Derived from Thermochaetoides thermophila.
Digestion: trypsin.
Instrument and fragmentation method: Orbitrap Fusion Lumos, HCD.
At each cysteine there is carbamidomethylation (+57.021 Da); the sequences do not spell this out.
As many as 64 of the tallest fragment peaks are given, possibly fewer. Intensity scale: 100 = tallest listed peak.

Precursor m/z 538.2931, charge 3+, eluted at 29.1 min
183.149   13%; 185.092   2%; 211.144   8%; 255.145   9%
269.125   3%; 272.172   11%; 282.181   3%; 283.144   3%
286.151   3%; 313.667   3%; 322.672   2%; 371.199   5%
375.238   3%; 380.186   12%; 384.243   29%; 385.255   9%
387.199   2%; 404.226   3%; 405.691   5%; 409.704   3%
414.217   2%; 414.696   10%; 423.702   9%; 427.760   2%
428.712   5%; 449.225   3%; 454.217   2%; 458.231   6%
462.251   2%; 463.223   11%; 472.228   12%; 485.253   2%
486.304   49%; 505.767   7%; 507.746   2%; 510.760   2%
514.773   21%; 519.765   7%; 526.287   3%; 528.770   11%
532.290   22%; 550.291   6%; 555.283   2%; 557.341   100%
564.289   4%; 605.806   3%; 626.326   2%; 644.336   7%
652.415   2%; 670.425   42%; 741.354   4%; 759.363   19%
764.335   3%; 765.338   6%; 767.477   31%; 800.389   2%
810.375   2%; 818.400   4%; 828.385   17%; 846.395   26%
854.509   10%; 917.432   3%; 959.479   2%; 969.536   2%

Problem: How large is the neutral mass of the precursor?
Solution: 1611.857 Da, obtained as 3 × (m/z − 1.00728).

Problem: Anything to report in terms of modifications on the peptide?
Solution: None to report.

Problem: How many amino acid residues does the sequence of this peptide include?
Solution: The peptide has 14 residues.

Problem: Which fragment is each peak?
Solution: y2 at 272.172 | y3 at 385.255 | y4 at 486.304 | y5 at 557.341 | y6 at 670.425 | y7 at 767.477 | y7 2+ at 384.243 | y8 at 854.509 | y8 2+ at 427.760 | y9 at 969.536 | b2 at 286.151 | b3 at 387.199 | b5 at 644.336 | b5 2+ at 322.672 | b6 at 759.363 | b6 2+ at 380.186 | b7 at 846.395 | b7 2+ at 423.702 | b8 2+ at 472.228 | b9 2+ at 528.770 | b10 2+ at 564.289 | y2-NH3 at 255.145 | y6-H2O at 652.415 | y7-H2O 2+ at 375.238 | b2-NH3 at 269.125 | b5-H2O at 626.326 | b5-H2O 2+ at 313.667 | b6-H2O at 741.354 | b7-H2O at 828.385 | b7-H2O 2+ at 414.696 | b8-H2O 2+ at 463.223 | b9-H2O 2+ at 519.765 | b10-H2O 2+ at 555.283 | b11-H2O 2+ at 605.806 | a7 at 818.400 | precursor-H2O 3+ at 532.290 | int(PL-CO) at 183.149 | int(SP) at 185.092 | int(PL) at 211.144 | int(PLA) at 282.181

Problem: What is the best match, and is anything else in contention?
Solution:
* ERTKEDSPLATLPR | confident

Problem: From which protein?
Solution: NADH dehydrogenase [ubiquinone] iron-sulfur protein 4, mitochondrial (CTHT_0039340, G0S3Y7, Chaetomium thermophilum), residues 45 to 58.

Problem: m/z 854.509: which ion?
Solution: m/z 854.509 is due to y8, that is, the last 8 residues (SPLATLPR), charge 1+.

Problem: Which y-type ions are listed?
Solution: y2, y3, y4, y5, y6, y7, y8 and y9.